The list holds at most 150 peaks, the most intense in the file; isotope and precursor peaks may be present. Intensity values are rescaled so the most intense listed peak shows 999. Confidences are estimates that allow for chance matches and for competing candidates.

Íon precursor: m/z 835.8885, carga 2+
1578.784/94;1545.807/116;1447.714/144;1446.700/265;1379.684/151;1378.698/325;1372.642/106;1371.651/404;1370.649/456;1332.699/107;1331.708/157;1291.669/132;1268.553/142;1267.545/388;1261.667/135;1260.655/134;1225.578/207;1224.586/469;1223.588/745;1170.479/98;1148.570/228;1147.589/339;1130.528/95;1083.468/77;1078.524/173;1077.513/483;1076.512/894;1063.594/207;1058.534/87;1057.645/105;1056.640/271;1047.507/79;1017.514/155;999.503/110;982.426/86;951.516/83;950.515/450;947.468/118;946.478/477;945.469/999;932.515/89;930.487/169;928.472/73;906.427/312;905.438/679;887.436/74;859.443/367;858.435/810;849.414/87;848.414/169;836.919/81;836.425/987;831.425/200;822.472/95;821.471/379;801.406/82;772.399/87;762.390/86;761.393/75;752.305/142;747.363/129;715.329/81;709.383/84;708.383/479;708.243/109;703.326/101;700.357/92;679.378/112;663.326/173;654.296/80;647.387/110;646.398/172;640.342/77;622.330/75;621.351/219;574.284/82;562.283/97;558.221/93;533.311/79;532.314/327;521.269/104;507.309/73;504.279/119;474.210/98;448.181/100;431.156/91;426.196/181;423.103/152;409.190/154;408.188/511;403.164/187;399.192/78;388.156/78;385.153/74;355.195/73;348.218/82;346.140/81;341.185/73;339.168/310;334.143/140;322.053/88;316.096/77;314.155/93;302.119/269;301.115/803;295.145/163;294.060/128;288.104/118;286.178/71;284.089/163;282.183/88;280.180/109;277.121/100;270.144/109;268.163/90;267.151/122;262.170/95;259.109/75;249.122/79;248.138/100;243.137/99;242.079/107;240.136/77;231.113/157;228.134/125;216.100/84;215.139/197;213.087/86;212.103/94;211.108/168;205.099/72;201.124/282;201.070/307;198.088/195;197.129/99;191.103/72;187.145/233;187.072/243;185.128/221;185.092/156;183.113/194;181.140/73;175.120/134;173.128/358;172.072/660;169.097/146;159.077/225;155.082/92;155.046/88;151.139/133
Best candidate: NGEFFMSPNDFVTR[Label:13C(6)15N(4)]
Probability correct: 90%
Could also be: none close
PTMs: a heavy SILAC label on R14
Formula: C68[13C]6H105N15[15N]4O23S
Bonds covered: 9 of 13
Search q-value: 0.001
Source protein: Electrogenic aspartate/glutamate antiporter SLC25A13, mitochondrial (SLC25A13, Q9UJS0)
Residues: 30-43
Order taken from the database: N1-G2, P8-D10, F11-V12
Labelled peaks: b2-NH3 at 155.046, b2 at 172.072, y1 at 185.128, y2-H2O at 268.163, b3-NH3 at 284.089, y2 at 286.178, b3 at 301.115, b3 13C at 302.119, int. GEF at 334.143, b4-NH3 at 431.156, b4 at 448.181, y4 at 532.314, y7 at 858.435, y7 13C at 859.443, y8 at 945.469, y8 13C at 946.478, y9 at 1076.512, y9 13C at 1077.513, y9 13C2 at 1078.524, y10 at 1223.588, y10 13C at 1224.586, y11 at 1370.649, y11 13C at 1371.651

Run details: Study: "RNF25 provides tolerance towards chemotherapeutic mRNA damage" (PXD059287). Species sampled: Homo sapiens. Experimental condition: strain: HAP1; material: cells; dose: 5 µM; time: 4 hours; extract: diGly (ubiquitin remnant) peptide enrichment. Digested with trypsin. MS instrument: Q Exactive Plus | fragmentation: HCD.